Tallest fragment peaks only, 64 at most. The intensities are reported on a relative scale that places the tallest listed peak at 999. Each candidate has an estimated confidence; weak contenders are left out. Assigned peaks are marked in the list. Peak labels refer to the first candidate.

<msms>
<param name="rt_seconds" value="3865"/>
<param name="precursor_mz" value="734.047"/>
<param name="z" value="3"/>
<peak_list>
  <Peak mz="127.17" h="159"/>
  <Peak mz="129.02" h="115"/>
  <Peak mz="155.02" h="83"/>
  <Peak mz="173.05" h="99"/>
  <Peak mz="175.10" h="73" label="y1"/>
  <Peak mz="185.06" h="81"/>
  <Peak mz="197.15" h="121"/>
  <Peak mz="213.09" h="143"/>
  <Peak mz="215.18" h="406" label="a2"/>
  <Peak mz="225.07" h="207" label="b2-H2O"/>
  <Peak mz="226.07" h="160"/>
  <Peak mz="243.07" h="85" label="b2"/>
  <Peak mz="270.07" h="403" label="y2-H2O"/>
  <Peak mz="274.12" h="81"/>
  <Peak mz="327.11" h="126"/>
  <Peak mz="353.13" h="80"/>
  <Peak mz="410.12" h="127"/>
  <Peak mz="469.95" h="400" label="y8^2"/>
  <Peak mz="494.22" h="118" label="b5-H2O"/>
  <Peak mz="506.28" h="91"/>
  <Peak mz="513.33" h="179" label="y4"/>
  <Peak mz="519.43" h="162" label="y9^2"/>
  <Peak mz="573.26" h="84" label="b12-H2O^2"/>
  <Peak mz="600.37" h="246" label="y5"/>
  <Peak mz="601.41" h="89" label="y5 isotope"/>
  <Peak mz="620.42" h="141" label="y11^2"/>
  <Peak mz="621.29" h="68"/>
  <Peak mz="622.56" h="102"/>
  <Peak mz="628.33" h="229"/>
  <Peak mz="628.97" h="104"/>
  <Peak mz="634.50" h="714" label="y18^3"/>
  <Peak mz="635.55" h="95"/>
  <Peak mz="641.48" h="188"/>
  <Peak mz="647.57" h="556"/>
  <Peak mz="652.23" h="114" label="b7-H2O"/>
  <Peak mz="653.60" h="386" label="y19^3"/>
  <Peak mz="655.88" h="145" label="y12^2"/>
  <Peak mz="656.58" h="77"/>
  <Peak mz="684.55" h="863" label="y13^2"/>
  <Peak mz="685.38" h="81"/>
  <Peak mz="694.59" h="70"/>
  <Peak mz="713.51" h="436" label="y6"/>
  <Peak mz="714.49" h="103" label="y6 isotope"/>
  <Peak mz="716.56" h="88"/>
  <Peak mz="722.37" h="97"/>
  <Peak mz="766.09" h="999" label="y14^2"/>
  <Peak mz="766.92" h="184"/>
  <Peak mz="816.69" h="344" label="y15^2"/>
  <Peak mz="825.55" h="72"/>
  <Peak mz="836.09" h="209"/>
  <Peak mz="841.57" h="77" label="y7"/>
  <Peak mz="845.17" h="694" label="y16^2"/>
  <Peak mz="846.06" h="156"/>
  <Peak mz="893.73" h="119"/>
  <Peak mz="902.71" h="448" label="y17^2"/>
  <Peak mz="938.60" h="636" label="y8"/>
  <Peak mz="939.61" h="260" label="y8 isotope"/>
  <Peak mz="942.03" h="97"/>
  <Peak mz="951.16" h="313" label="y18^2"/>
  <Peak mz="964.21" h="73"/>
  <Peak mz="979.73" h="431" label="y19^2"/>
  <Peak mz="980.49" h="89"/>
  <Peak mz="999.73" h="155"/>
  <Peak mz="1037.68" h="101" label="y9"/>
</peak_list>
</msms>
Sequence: ELGPDGTYGASDVPKLSPQIR
Assignment confidence: 0.99
Calculated monoisotopic mass: 2199.1172 Da; Share of listed intensity explained: 69%; Source protein: Alkene reductase (N4G62_09990, A0ABU5LRM7); Observed mass: 2199.119 Da; Order taken from the database: E1-L2, S11-D12, P18-I20

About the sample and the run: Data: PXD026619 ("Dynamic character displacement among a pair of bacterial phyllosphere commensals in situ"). Organisms in this study: Rhizobium sp. Leaf68 and Sphingomonas sp. Leaf257. The peptides result from digestion with trypsin. Instrument = Orbitrap Fusion; fragmentation = HCD. Low-resolution MS/MS; allow 0.5 m/z on fragment masses.